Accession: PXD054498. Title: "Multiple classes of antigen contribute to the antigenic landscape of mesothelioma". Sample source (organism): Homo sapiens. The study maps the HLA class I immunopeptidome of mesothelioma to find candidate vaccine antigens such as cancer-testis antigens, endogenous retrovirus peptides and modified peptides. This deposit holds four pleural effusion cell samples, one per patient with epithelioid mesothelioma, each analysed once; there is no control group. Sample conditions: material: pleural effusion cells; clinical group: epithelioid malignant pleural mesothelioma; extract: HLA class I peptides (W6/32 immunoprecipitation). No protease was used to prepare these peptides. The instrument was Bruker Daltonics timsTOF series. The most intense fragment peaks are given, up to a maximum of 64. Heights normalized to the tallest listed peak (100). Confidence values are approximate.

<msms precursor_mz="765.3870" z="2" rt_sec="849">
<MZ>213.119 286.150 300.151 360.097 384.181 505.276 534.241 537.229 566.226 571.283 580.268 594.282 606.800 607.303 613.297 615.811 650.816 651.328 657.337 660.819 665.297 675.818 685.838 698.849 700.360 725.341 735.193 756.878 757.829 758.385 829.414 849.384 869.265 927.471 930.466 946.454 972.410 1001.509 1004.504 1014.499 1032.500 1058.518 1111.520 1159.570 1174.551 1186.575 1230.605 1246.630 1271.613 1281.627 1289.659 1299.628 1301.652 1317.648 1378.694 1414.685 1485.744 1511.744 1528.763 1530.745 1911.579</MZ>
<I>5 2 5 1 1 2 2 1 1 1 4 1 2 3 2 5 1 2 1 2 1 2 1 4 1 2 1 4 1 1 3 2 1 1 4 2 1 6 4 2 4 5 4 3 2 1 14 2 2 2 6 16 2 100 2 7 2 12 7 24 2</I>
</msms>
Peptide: WVSQRTATAGTASPP - 99%
Elemental formula: C66H104N20O22 | Precursor mass error: -2.6 ppm | Bonds covered: 11 of 14 | Source protein: Monoglyceride lipase (MGLL, Q99685) | Observed mass: 1528.759 Da
Peak annotations: 1317.648 b_13 | 1299.628 b_13-H2O | 1230.605 b_12 | 1414.685 b_14 | 1001.509 b_9 | 300.151 y_3 | 615.811 b_12(2+) | 1058.518 b_10 | 213.119 y_2 | 930.466 b_8 | 698.849 b_14-H2O(2+) | 1159.570 b_11 | 829.414 b_7 | 607.303 b_12-NH3(2+) | 606.800 b_12-H2O(2+) | 286.150 b_2 | 657.337 b_5 | 571.283 b_11-H2O(2+) | 650.816 b_13-NH3(2+) | 758.385 b_6